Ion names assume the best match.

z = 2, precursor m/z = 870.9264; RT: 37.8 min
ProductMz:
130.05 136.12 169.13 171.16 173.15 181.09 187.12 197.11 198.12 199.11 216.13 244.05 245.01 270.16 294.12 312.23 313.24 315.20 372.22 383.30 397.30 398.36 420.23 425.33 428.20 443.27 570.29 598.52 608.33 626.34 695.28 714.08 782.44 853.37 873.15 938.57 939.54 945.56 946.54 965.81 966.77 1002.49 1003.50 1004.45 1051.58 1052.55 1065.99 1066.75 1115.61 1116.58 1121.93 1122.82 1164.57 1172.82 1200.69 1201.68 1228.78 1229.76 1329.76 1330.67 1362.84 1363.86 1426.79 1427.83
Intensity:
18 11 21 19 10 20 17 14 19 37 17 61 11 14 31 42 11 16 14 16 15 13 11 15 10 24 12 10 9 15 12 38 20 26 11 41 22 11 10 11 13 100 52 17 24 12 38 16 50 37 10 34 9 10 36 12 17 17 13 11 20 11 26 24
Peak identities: 420.23 y4, 695.28 y6 +M(+15.99)Q, 782.44 y7 +S, 945.56 y8 +Y, 1002.49 y9 +G, 1115.61 y10 +I, 1228.78 y11 +L, 1329.76 y12 +T, 1426.79 y13 +P, 714.08 y13^2, 244.05 b2 +GW, 315.20 b3 +A, 626.34 b6 +PTL, 608.33 b6-H2O, 216.13 a2, 136.12 Imm-Y, 1003.50 y9 13C, 1116.58 y10 13C, 1330.67 y12 13C, 1427.83 y13 13C
Shortlist:
#1 GWAPTLIGYSM(+15.99)QGLCK (very strong, 99%)
Precursor mass error: +0.4 ppm; Intensity explained: 40%; Source protein: Solute carrier family 25 member 3 (Slc25a3, Q8VEM8); Organism: Mus musculus

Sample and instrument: The sample originates from Mus musculus. Sample conditions: strain: C57BL/6J; material: sciatic nerve myelin fraction (pooled nerves); extract: myelin isolated by sucrose gradient ultracentrifugation. The proteins underwent trypsin digestion. Run on Orbitrap Fusion Lumos, fragmented with HCD. Fragment tolerance: 0.5 m/z.